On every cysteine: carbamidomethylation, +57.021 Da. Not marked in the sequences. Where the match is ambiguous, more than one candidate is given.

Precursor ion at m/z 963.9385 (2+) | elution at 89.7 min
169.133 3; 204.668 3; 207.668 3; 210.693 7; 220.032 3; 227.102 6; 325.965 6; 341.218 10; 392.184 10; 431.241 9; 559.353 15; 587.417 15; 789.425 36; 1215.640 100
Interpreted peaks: 789.425: y6, 1215.640: y10, 227.102: int(PE), 392.184: int(IYD)
Match: CCIYDPEVTPEQIFR (prob. 60%)

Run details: Sample origin: Chlamydomonas reinhardtii. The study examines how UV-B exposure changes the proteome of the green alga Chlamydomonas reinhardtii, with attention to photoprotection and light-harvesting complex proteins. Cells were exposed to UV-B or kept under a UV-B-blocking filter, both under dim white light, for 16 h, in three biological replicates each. The protease used was trypsin. Instrument: Q Exactive HF.